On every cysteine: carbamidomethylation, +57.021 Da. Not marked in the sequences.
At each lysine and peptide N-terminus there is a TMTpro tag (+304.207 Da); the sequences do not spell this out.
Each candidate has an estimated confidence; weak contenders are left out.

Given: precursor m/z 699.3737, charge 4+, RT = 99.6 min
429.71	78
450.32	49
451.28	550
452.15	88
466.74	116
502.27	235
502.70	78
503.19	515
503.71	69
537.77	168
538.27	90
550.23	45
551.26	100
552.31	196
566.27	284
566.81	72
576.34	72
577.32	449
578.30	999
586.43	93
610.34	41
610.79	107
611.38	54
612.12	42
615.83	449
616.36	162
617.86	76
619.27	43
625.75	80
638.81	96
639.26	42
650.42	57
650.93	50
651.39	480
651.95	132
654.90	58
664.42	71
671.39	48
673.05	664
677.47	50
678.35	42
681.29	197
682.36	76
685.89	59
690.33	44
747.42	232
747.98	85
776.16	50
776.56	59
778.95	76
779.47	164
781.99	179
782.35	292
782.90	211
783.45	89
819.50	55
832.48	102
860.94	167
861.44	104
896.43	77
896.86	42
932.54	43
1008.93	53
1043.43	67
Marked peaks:
451.28: y1 +K
664.42: y3 +NV
779.47: y4 +D
610.79: y8²⁺
747.42: y10²⁺ +SW
782.90: y11²⁺ +A
832.48: y12²⁺ +V
860.94: y13²⁺ +G
896.43: y14²⁺ +A
677.47: b3 +GWE
819.50: b5 +AA
932.54: b6 +I
615.83: b10²⁺
651.39: b11²⁺ +A
452.15: y1+i
Candidate peptides:
* GWEAAIAAGVASWNNNVDNVK (99%)
PTMs: only the fixed ones
Calculated mass: 2793.4695 Da
Precursor mass error: -1.4 ppm
Share of listed intensity explained: 29%
Bond coverage: 12 of 20
Source protein: Extracellular small neutral protease (KY5_0090c, A0A291Q0S3)
Protein positions: 53-73
Order not fixed by the main ion series: G1-E3, S12-W13, N14-V17, N19-V20

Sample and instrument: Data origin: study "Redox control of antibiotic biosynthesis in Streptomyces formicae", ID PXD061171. Sample: Streptomyces formicae. Sample details: material: whole-cell biomass; medium: SFM agar; time: 5 days growth. Digestion of the proteins employed trypsin. Instrument = Orbitrap Eclipse; fragmentation = CID. Fragment masses are of low resolution, good to about 0.5 m/z.